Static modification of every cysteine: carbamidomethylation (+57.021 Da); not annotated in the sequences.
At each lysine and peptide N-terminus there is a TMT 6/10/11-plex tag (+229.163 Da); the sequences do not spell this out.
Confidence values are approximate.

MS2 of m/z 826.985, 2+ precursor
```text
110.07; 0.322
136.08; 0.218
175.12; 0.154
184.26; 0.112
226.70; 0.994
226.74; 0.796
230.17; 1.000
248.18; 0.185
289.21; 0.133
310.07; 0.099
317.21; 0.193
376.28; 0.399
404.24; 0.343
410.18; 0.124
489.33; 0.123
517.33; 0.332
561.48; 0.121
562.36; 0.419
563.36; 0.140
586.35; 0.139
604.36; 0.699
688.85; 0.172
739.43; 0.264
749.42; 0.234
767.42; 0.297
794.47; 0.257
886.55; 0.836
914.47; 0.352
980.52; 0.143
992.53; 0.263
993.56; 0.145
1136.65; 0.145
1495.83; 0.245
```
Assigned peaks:
376.28	y1 +K
562.36	y2 +W
886.55	y5 +PQV
1136.65	y7 +SY
317.21	b1 +S
404.24	b2 +S
517.33	b3 +I
604.36	b4 +S
767.42	b5 +Y
992.53	b7 +PQ
586.35	b4-18
749.42	b5-18
289.21	a1
489.33	a3
739.43	a5
136.08	imm. Y
230.17	whole tag
563.36	y2 M+1
Rank 1: SSISYPQVWK - high, 99%
PTMs: only the fixed ones | Calculated mass: 1651.9339 Da | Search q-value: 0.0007 | Residues the ladder does not order: P6-Q7

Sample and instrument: In terms of species, the sample is from Arabidopsis thaliana. Sample details: material: whole seedlings. The protease here was trypsin. Acquisition: HCD on Q Exactive.